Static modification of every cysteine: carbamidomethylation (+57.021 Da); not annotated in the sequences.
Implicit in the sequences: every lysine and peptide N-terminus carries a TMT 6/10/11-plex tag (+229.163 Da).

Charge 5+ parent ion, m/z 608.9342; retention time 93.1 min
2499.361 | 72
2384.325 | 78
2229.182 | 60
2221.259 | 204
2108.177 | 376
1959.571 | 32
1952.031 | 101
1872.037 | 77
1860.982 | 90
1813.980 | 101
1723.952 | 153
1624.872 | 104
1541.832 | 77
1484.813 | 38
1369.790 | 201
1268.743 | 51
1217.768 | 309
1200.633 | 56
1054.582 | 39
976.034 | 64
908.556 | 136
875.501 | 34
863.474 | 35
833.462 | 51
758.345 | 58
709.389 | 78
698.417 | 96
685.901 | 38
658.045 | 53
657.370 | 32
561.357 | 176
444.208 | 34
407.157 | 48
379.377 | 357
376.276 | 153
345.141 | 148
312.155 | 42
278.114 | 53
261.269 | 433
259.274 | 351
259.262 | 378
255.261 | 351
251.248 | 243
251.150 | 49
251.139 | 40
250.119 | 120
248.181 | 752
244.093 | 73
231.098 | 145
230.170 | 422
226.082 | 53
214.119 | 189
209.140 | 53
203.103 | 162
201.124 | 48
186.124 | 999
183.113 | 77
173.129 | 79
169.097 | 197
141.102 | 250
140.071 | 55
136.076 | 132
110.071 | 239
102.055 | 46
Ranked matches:
- NVVTENYLHVTGDTFGRPIHGQK 90%
Precursor mass error: +1.6 ppm
Bonds covered: 8 of 22
Matched peaks: {"376.28": "y1", "561.36": "y3", "698.42": "y4", "908.56": "y6", "1268.74": "y9", "1369.79": "y10", "1484.81": "y11", "1541.83": "y12", "1624.87": "y13-H2O", "1723.95": "y14-H2O", "1860.98": "y15-H2O", "102.06": "E immonium", "110.07": "H immonium", "136.08": "Y immonium", "230.17": "tag ion"}

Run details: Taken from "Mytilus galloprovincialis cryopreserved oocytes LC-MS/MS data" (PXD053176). In terms of species, the sample is from Mytilus galloprovincialis. Recorded for this sample: material: oocytes; multiplexed conditions: seawater control, DMSO 1.5 M, ethylene glycol 1.5 M, each cryoprotectant with flash freezing or monitored slow freezing; fraction: 6. Digestion of the proteins employed trypsin. Spectra from LTQ Orbitrap Elite.